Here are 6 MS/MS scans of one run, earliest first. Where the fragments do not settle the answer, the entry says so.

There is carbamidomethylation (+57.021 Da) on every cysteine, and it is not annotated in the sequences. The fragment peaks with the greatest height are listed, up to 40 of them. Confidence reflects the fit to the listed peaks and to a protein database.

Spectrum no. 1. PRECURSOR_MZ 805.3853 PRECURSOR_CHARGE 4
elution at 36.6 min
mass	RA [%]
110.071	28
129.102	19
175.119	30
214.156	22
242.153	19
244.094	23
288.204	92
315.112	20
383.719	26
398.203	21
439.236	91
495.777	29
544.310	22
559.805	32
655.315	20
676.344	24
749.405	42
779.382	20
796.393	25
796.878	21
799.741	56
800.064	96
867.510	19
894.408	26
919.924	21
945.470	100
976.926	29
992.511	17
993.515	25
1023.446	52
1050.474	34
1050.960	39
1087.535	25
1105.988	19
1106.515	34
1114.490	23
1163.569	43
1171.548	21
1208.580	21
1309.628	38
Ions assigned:
175.12,y1
288.20,y2
976.93,y17++
1114.49,y19++
749.41,b7
439.24,b8++
495.78,b9++
559.81,b10++
244.09,int GAD
110.07,imm(H)
Top candidate: ASTRPVHQIQFDEGADDFVDREETADLR picked at isotope +1 (prob. 0.90)
Modifications: none
Molecular formula: C136H209N41O50
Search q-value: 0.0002
From protein: Small ribosomal subunit protein mS31 (MRPS31, P82925)
Position in protein: 207-234

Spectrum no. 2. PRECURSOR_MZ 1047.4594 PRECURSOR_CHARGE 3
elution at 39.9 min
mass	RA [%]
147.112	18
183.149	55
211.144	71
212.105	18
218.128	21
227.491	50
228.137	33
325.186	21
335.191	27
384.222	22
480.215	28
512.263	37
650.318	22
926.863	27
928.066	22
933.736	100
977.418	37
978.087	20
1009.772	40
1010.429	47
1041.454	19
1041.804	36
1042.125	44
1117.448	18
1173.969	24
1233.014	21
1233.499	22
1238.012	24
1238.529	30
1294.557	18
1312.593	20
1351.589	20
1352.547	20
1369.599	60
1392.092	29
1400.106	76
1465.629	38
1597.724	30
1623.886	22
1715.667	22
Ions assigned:
147.11,y1
335.19,y3
1715.67,y15
926.86,y16++
1173.97,y20++
1238.01,y21++
1294.56,y22++
1351.59,y23++
1400.11,y24++
933.74,y24+++
1465.63,y25++
977.42,y25+++
1009.77,y26+++
211.14,b2
183.15,a2
1041.45,precursor-H2O+++
1041.80,precursor-NH3+++
Top candidate: LPMPNLKDELHHSGWNTCSSCFGDSTK with a sodium ion in place of a proton (+21.982 Da) (unlocalised) (prob. 0.40)

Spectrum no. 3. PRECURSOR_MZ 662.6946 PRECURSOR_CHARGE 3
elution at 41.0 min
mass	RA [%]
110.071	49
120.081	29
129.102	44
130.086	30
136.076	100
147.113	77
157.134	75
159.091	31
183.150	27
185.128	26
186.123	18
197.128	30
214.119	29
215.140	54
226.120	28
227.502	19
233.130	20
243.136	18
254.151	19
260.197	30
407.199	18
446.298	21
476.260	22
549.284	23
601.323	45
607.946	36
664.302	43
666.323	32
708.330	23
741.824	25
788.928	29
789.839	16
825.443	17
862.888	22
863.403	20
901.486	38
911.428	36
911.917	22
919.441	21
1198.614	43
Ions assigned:
147.11,y1
1198.61,y10
788.93,y13++
901.49,y15++
601.32,y15+++
185.13,b2
129.10,y1-H2O
130.09,y1-NH3
157.13,a2
476.26,int LPQH
110.07,imm(H)
120.08,imm(F)
Top candidate: ALPQHLKPFETLLSQNK and a sodium ion in place of a proton (+21.982 Da), position not fixed by the fragments (prob. 0.40)

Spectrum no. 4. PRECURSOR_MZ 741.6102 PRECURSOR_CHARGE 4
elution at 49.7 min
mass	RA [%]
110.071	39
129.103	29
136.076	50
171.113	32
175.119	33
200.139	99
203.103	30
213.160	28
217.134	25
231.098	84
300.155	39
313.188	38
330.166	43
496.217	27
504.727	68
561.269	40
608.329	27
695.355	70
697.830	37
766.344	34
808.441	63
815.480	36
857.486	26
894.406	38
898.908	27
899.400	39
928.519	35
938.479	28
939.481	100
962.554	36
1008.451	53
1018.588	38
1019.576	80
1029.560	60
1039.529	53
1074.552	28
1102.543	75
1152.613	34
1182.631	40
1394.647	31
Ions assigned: none
Top candidate: none found

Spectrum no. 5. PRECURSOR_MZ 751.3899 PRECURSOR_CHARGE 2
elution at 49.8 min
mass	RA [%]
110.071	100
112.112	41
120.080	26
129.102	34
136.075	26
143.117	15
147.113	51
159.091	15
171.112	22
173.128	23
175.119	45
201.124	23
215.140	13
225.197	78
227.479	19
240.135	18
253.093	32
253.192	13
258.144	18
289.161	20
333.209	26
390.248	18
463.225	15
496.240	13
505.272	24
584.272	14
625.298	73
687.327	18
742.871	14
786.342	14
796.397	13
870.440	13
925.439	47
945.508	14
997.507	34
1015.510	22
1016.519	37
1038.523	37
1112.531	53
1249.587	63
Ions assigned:
147.11,y1
333.21,y3
997.51,y8
1112.53,y9
1249.59,y10
625.30,y10++
253.19,b2
390.25,b3
505.27,b4
796.40,b6
925.44,b7
463.23,b7++
1038.52,b8
129.10,y1-H2O
112.11,a1
225.20,a2
742.87,precursor-NH3++
253.09,int HD
110.07,imm(H)
136.08,imm(Y)
Top candidate: [Delta:H(2)C(2)]-LLHDYQELMSVK (prob. 0.65)

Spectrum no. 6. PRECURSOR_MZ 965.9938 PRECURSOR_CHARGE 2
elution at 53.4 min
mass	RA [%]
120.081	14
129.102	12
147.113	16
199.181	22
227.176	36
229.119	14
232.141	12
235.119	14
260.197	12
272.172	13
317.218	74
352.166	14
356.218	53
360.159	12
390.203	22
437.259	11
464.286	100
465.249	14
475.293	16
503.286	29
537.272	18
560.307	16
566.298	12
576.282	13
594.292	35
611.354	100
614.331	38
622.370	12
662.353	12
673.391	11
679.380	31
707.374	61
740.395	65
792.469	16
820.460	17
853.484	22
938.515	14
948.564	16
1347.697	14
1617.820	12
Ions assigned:
147.11,y1
260.20,y2
614.33,y5
938.52,y8
229.12,b2
360.16,b3
129.10,y1-H2O
120.08,imm(F)
Top candidate: DLMVAQFSTPNLPPCLK (prob. 0.85)
Modifications: only the fixed ones
Molecular formula: C86H139N21O25S2
Error: +2.0 ppm
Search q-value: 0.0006
From protein: Acylamino-acid-releasing enzyme (APEH, P80227)
Position in protein: 416-432

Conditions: Derived from Bos taurus. The study follows how the rumen epithelium of dairy calves changes in protein make-up from birth to after weaning. Male Holstein calves were sampled at day 0, 30, 60 and 90 of age, five per age. Their rumen epithelium was profiled by label-free shotgun proteomics. Recorded for this sample: strain: Holstein; material: rumen epithelium. The protein sample was treated with trypsin for digestion. Instrument and fragmentation method: Q Exactive HF, HCD.